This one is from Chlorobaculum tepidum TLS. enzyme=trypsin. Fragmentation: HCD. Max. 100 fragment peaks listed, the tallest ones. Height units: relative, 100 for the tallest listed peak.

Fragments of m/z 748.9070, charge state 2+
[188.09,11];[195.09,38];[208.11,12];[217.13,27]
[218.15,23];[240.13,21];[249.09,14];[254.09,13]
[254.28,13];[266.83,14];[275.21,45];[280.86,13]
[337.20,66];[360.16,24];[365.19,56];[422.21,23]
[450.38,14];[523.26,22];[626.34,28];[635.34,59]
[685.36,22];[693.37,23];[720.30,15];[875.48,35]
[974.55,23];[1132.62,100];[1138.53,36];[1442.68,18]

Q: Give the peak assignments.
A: 195.09: HG internal, 275.21: y2, 337.20: a4, 365.19: b4, 422.21: b5, 523.26: b6, 626.34: y12-H2O^2, 635.34: y12^2, 693.37: b8, 875.48: y8, 974.55: y9, 1132.62: y11

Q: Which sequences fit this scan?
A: GGIHGTVAGIETEKK
Confidence: 99%

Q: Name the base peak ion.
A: m/z 1132.62 is assigned as y11, that is, the last 11 residues (GTVAGIETEKK), charge 1+.

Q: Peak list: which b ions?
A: b4, b5, b6 and b8.

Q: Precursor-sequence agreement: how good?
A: Using the theoretical m/z of 748.9070, one obtains an error of 0.0 ppm.